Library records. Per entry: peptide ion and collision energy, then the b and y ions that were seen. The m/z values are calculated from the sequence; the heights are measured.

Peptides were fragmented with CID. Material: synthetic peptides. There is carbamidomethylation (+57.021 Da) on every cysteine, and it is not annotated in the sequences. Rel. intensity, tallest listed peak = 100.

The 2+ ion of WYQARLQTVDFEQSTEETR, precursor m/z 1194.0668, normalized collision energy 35
m/z 405.209 intensiteit 3 <y3>
m/z 478.208 intensiteit 1 <b3>
m/z 534.252 intensiteit 1 <y4>
m/z 621.268 intensiteit 1 <y10++>
m/z 635.299 intensiteit 2 <y5>
m/z 705.347 intensiteit 4 <b5>
m/z 722.332 intensiteit 3 <y6>
m/z 769.375 intensiteit 3 <b12++>
m/z 818.431 intensiteit 2 <b6>
m/z 833.405 intensiteit 5 <b13++>
m/z 850.390 intensiteit 10 <y7>
m/z 919.948 intensiteit 5 <y15++>
m/z 946.489 intensiteit 5 <b7>
m/z 955.466 intensiteit 3 <y16++>
m/z 979.433 intensiteit 4 <y8>
m/z 1019.495 intensiteit 3 <y17++>
m/z 1047.537 intensiteit 2 <b8>
m/z 1126.501 intensiteit 100 <y9>
m/z 1146.605 intensiteit 4 <b9>
m/z 1241.528 intensiteit 10 <y10>
m/z 1261.632 intensiteit 96 <b10>
m/z 1340.596 intensiteit 3 <y11>
m/z 1408.701 intensiteit 2 <b11>
m/z 1441.644 intensiteit 6 <y12>
m/z 1537.743 intensiteit 12 <b12>
m/z 1569.703 intensiteit 3 <y13>
m/z 1665.802 intensiteit 3 <b13>
m/z 1682.787 intensiteit 7 <y14>
m/z 1853.882 intensiteit 1 <b15>
m/z 1982.924 intensiteit 3 <b16>

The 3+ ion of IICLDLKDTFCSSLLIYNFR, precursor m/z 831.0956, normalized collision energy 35
m/z 300.150 intensiteit 1 <y4++>
m/z 322.187 intensiteit 6 <y2>
m/z 356.692 intensiteit 3 <y5++>
m/z 387.206 intensiteit 5 <b3>
m/z 413.235 intensiteit 2 <y6++>
m/z 428.752 intensiteit 2 <b7++>
m/z 436.230 intensiteit 24 <y3>
m/z 469.777 intensiteit 1 <y7++>
m/z 486.265 intensiteit 2 <b8++>
m/z 500.290 intensiteit 4 <b4>
m/z 536.789 intensiteit 3 <b9++>
m/z 556.809 intensiteit 2 <y9++>
m/z 599.294 intensiteit 100 <y4>
m/z 610.323 intensiteit 5 <b10++>
m/z 615.317 intensiteit 10 <b5>
m/z 636.824 intensiteit 7 <y10++>
m/z 690.339 intensiteit 8 <b11++>
m/z 710.358 intensiteit 6 <y11++>
m/z 712.378 intensiteit 80 <y5>
m/z 728.401 intensiteit 14 <b6>
m/z 733.855 intensiteit 9 <b12++>
m/z 760.882 intensiteit 8 <y12++>
m/z 777.371 intensiteit 21 <b13++>
m/z 818.395 intensiteit 6 <y13++>
m/z 825.462 intensiteit 44 <y6>
m/z 856.496 intensiteit 9 <b7>
m/z 882.443 intensiteit 10 <y14++>
m/z 890.455 intensiteit 76 <b15++>
m/z 938.546 intensiteit 29 <y7>
m/z 946.997 intensiteit 81 <b16++>
m/z 971.523 intensiteit 6 <b8>
m/z 996.498 intensiteit 7 <y16++>
m/z 1025.578 intensiteit 9 <y8>
m/z 1028.528 intensiteit 24 <b17++>
m/z 1053.040 intensiteit 9 <y17++>
m/z 1072.571 intensiteit 9 <b9>
m/z 1085.550 intensiteit 16 <b18++>
m/z 1112.610 intensiteit 9 <y9>
m/z 1133.056 intensiteit 12 <y18++>
m/z 1159.084 intensiteit 9 <b19++>
m/z 1189.598 intensiteit 2 <y19++>
m/z 1219.639 intensiteit 9 <b10>
m/z 1272.641 intensiteit 4 <y10>
m/z 1379.670 intensiteit 1 <b11>
m/z 1419.709 intensiteit 2 <y11>
m/z 1466.702 intensiteit 1 <b12>
m/z 1553.734 intensiteit 1 <b13>
m/z 1666.818 intensiteit 2 <b14>

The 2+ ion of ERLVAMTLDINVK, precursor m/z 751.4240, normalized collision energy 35
m/z 246.181 intensiteit 3 <y2>
m/z 286.151 intensiteit 6 <b2>
m/z 351.213 intensiteit 3 <y6++>
m/z 360.224 intensiteit 17 <y3>
m/z 399.235 intensiteit 6 <b3>
m/z 401.737 intensiteit 6 <y7++>
m/z 457.760 intensiteit 3 <b8++>
m/z 473.308 intensiteit 54 <y4>
m/z 498.303 intensiteit 11 <b4>
m/z 515.273 intensiteit 6 <b9++>
m/z 552.310 intensiteit 6 <y10++>
m/z 569.341 intensiteit 9 <b5>
m/z 571.816 intensiteit 9 <b10++>
m/z 588.335 intensiteit 11 <y5>
m/z 628.837 intensiteit 14 <b11++>
m/z 678.371 intensiteit 26 <b12++>
m/z 686.903 intensiteit 60 <y12++>
m/z 700.381 intensiteit 26 <b6>
m/z 701.419 intensiteit 26 <y6>
m/z 801.429 intensiteit 9 <b7>
m/z 802.467 intensiteit 11 <y7>
m/z 914.513 intensiteit 17 <b8>
m/z 933.507 intensiteit 9 <y8>
m/z 1004.544 intensiteit 14 <y9>
m/z 1029.540 intensiteit 100 <b9>
m/z 1103.613 intensiteit 6 <y10>
m/z 1142.624 intensiteit 23 <b10>
m/z 1216.697 intensiteit 9 <y11>
m/z 1256.667 intensiteit 20 <b11>
m/z 1355.735 intensiteit 29 <b12>

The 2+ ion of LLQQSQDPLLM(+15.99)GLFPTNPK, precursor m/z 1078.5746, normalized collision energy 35
m/z 355.234 intensiteit 2 <b3>
m/z 358.208 intensiteit 4 <y3>
m/z 459.256 intensiteit 4 <y4>
m/z 483.293 intensiteit 4 <b4>
m/z 510.763 intensiteit 2 <y9++>
m/z 556.309 intensiteit 100 <y5>
m/z 570.325 intensiteit 8 <b5>
m/z 672.373 intensiteit 2 <y12++>
m/z 698.383 intensiteit 7 <b6>
m/z 703.377 intensiteit 45 <y6>
m/z 793.916 intensiteit 2 <y14++>
m/z 813.410 intensiteit 30 <b7>
m/z 816.461 intensiteit 4 <y7>
m/z 837.432 intensiteit 1 <y15++>
m/z 873.483 intensiteit 37 <y8>
m/z 901.461 intensiteit 5 <y16++>
m/z 910.463 intensiteit 1 <b8>
m/z 965.491 intensiteit 22 <y17++>
m/z 1020.518 intensiteit 35 <y9>
m/z 1022.033 intensiteit 19 <y18++>
m/z 1023.547 intensiteit 14 <b9>
m/z 1133.602 intensiteit 18 <y10>
m/z 1136.631 intensiteit 17 <b10>
m/z 1246.686 intensiteit 3 <y11>
m/z 1283.666 intensiteit 17 <b11>
m/z 1340.688 intensiteit 2 <b12>
m/z 1343.739 intensiteit 83 <y12>
m/z 1453.772 intensiteit 26 <b13>
m/z 1458.766 intensiteit 29 <y13>
m/z 1586.825 intensiteit 9 <y14>
m/z 1600.840 intensiteit 64 <b14>
m/z 1673.857 intensiteit 12 <y15>
m/z 1798.941 intensiteit 3 <b16>
m/z 1801.915 intensiteit 3 <y16>
m/z 1912.984 intensiteit 8 <b17>

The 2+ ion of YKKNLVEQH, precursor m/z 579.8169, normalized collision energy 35
m/z 267.655 intensiteit 2 <b4++>
m/z 284.135 intensiteit 8 <y2>
m/z 292.166 intensiteit 32 <b2>
m/z 313.169 intensiteit 1 <y5++>
m/z 324.197 intensiteit 1 <b5++>
m/z 370.190 intensiteit 1 <y6++>
m/z 413.178 intensiteit 18 <y3>
m/z 420.261 intensiteit 11 <b3>
m/z 434.238 intensiteit 15 <y7++>
m/z 438.253 intensiteit 6 <b7++>
m/z 498.285 intensiteit 23 <y8++>
m/z 502.282 intensiteit 17 <b8++>
m/z 512.246 intensiteit 29 <y4>
m/z 534.303 intensiteit 17 <b4>
m/z 625.330 intensiteit 18 <y5>
m/z 647.388 intensiteit 13 <b5>
m/z 739.373 intensiteit 53 <y6>
m/z 746.456 intensiteit 33 <b6>
m/z 867.468 intensiteit 100 <y7>
m/z 875.499 intensiteit 34 <b7>
m/z 1003.557 intensiteit 42 <b8>

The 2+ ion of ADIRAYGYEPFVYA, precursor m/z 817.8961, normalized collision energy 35
m/z 253.118 intensiteit 7 <y2>
m/z 352.187 intensiteit 2 <y3>
m/z 455.725 intensiteit 2 <b8++>
m/z 456.257 intensiteit 2 <b4>
m/z 527.294 intensiteit 1 <b5>
m/z 596.308 intensiteit 26 <y5>
m/z 642.306 intensiteit 14 <b11++>
m/z 668.322 intensiteit 3 <y11++>
m/z 690.357 intensiteit 9 <b6>
m/z 691.841 intensiteit 54 <b12++>
m/z 724.864 intensiteit 3 <y12++>
m/z 725.350 intensiteit 13 <y6>
m/z 747.378 intensiteit 6 <b7>
m/z 773.372 intensiteit 100 <b13++>
m/z 782.378 intensiteit 8 <y13++>
m/z 888.414 intensiteit 1 <y7>
m/z 910.442 intensiteit 22 <b8>
m/z 945.435 intensiteit 3 <y8>
m/z 1039.484 intensiteit 46 <b9>
m/z 1108.499 intensiteit 2 <y9>
m/z 1136.537 intensiteit 1 <b10>
m/z 1179.536 intensiteit 2 <y10>
m/z 1283.605 intensiteit 9 <b11>
m/z 1382.674 intensiteit 34 <b12>

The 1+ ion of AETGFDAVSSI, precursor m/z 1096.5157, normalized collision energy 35
m/z 506.225 intensiteit 3 <b5>
m/z 591.298 intensiteit 15 <y6>
m/z 621.251 intensiteit 13 <b6>
m/z 692.289 intensiteit 19 <b7>
m/z 738.367 intensiteit 4 <y7>
m/z 791.357 intensiteit 100 <b8>
m/z 795.388 intensiteit 12 <y8>
m/z 878.389 intensiteit 42 <b9>
m/z 896.436 intensiteit 17 <y9>
m/z 965.421 intensiteit 84 <b10>
m/z 1025.479 intensiteit 2 <y10>

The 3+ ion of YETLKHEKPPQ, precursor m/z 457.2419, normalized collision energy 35
m/z 147.076 intensiteit 2 <y1>
m/z 293.113 intensiteit 19 <b2>
m/z 341.182 intensiteit 8 <y3>
m/z 368.193 intensiteit 23 <y6++>
m/z 386.703 intensiteit 2 <b6++>
m/z 394.161 intensiteit 2 <b3>
m/z 432.240 intensiteit 5 <y7++>
m/z 451.224 intensiteit 26 <b7++>
m/z 469.277 intensiteit 3 <y4>
m/z 488.782 intensiteit 9 <y8++>
m/z 515.272 intensiteit 2 <b8++>
m/z 539.306 intensiteit 100 <y9++>
m/z 598.320 intensiteit 6 <y5>
m/z 603.828 intensiteit 25 <y10++>
m/z 612.325 intensiteit 10 <b10++>
m/z 735.378 intensiteit 7 <y6>

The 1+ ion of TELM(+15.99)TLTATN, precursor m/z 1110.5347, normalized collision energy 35
m/z 344.182 intensiteit 5 <b3>
m/z 406.193 intensiteit 2 <y4>
m/z 491.217 intensiteit 4 <b4>
m/z 592.265 intensiteit 11 <b5>
m/z 620.325 intensiteit 7 <y6>
m/z 705.349 intensiteit 58 <b6>
m/z 767.360 intensiteit 11 <y7>
m/z 806.396 intensiteit 33 <b7>
m/z 877.434 intensiteit 86 <b8>
m/z 880.444 intensiteit 14 <y8>
m/z 978.481 intensiteit 100 <b9>

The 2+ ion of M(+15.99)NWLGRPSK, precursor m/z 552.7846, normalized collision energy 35
m/z 234.145 intensiteit 3 <y2>
m/z 244.153 intensiteit 2 <y4++>
m/z 262.086 intensiteit 16 <b2>
m/z 272.664 intensiteit 1 <y5++>
m/z 331.198 intensiteit 19 <y3>
m/z 422.245 intensiteit 12 <y7++>
m/z 448.165 intensiteit 50 <b3>
m/z 479.732 intensiteit 6 <b8++>
m/z 487.299 intensiteit 8 <y4>
m/z 544.320 intensiteit 100 <y5>
m/z 561.249 intensiteit 4 <b4>
m/z 618.270 intensiteit 1 <b5>
m/z 657.404 intensiteit 69 <y6>
m/z 774.372 intensiteit 26 <b6>
m/z 843.484 intensiteit 31 <y7>
m/z 957.526 intensiteit 5 <y8>
m/z 958.456 intensiteit 8 <b8>

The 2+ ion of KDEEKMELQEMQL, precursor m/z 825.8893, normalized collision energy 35
m/z 244.129 intensiteit 2 <b2>
m/z 260.160 intensiteit 9 <y2>
m/z 373.172 intensiteit 5 <b3>
m/z 391.201 intensiteit 8 <y3>
m/z 502.214 intensiteit 14 <b4>
m/z 520.244 intensiteit 5 <y4>
m/z 566.271 intensiteit 5 <b9++>
m/z 575.286 intensiteit 1 <y9++>
m/z 630.309 intensiteit 43 <b5>
m/z 639.807 intensiteit 3 <y10++>
m/z 648.302 intensiteit 13 <y5>
m/z 696.313 intensiteit 23 <b11++>
m/z 704.328 intensiteit 3 <y11++>
m/z 760.342 intensiteit 100 <b12++>
m/z 761.350 intensiteit 41 <b6>
m/z 761.842 intensiteit 16 <y12++>
m/z 890.429 intensiteit 42 <y7>
m/z 1003.477 intensiteit 48 <b8>
m/z 1021.469 intensiteit 8 <y8>
m/z 1131.535 intensiteit 48 <b9>
m/z 1149.564 intensiteit 15 <y9>
m/z 1260.578 intensiteit 32 <b10>
m/z 1278.607 intensiteit 10 <y10>
m/z 1391.618 intensiteit 43 <b11>
m/z 1407.649 intensiteit 9 <y11>
m/z 1522.676 intensiteit 10 <y12>

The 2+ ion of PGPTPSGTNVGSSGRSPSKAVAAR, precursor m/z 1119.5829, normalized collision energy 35
m/z 353.182 intensiteit 2 <b4>
m/z 487.299 intensiteit 7 <y5>
m/z 615.394 intensiteit 12 <y6>
m/z 695.336 intensiteit 5 <b8>
m/z 702.426 intensiteit 5 <y7>
m/z 715.397 intensiteit 2 <y15++>
m/z 772.419 intensiteit 5 <y16++>
m/z 799.478 intensiteit 71 <y8>
m/z 809.379 intensiteit 10 <b9>
m/z 822.942 intensiteit 2 <y17++>
m/z 851.453 intensiteit 22 <y18++>
m/z 876.437 intensiteit 12 <b19++>
m/z 886.510 intensiteit 59 <y9>
m/z 894.969 intensiteit 7 <y19++>
m/z 908.447 intensiteit 15 <b10>
m/z 911.956 intensiteit 5 <b20++>
m/z 943.496 intensiteit 78 <y20++>
m/z 961.490 intensiteit 27 <b21++>
m/z 965.469 intensiteit 7 <b11>
m/z 997.008 intensiteit 22 <b22++>
m/z 1032.527 intensiteit 49 <b23++>
m/z 1042.612 intensiteit 46 <y10>
m/z 1052.501 intensiteit 12 <b12>
m/z 1071.057 intensiteit 100 <y23++>
m/z 1099.633 intensiteit 17 <y11>
m/z 1139.533 intensiteit 5 <b13>
m/z 1186.665 intensiteit 2 <y12>
m/z 1196.554 intensiteit 5 <b14>
m/z 1273.697 intensiteit 5 <y13>
m/z 1330.719 intensiteit 7 <y14>
m/z 1352.655 intensiteit 24 <b15>
m/z 1429.787 intensiteit 12 <y15>
m/z 1439.687 intensiteit 10 <b16>
m/z 1536.740 intensiteit 5 <b17>
m/z 1543.830 intensiteit 5 <y16>
m/z 1623.772 intensiteit 5 <b18>
m/z 1751.867 intensiteit 5 <b19>
m/z 1885.984 intensiteit 2 <y20>
m/z 1921.973 intensiteit 5 <b21>
m/z 1993.010 intensiteit 5 <b22>

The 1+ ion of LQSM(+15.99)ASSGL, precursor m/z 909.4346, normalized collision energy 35
m/z 276.155 intensiteit 1 <y3>
m/z 329.182 intensiteit 2 <b3>
m/z 363.187 intensiteit 3 <y4>
m/z 434.225 intensiteit 7 <y5>
m/z 476.217 intensiteit 14 <b4>
m/z 547.254 intensiteit 33 <b5>
m/z 581.260 intensiteit 12 <y6>
m/z 634.286 intensiteit 31 <b6>
m/z 668.292 intensiteit 100 <y7>
m/z 721.319 intensiteit 51 <b7>
m/z 778.340 intensiteit 49 <b8>
m/z 796.351 intensiteit 9 <y8>